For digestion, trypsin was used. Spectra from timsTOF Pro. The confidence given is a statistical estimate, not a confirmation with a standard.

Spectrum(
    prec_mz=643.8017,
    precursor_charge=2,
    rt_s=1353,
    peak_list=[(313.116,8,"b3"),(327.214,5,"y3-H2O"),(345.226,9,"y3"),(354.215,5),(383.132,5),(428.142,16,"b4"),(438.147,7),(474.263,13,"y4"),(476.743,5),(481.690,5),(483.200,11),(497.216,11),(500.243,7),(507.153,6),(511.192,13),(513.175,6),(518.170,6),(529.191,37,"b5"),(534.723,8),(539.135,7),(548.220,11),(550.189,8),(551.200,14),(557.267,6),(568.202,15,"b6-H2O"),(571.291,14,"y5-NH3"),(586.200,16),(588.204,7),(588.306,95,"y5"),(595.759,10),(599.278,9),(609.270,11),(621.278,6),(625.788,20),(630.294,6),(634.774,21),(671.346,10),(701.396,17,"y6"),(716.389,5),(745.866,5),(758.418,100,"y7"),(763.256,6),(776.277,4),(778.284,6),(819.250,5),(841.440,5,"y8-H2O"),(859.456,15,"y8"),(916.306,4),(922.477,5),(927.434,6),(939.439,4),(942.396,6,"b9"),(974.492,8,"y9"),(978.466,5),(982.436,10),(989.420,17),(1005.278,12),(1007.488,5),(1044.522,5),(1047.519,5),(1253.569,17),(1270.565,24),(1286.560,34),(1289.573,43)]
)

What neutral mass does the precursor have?
The m/z less the proton mass (1.00728), all multiplied by 2, is 1285.589 Da.

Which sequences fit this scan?
  (pyro)-QNSDTGINEAVR [0.99]

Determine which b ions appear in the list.
b3, b4, b5 and b9.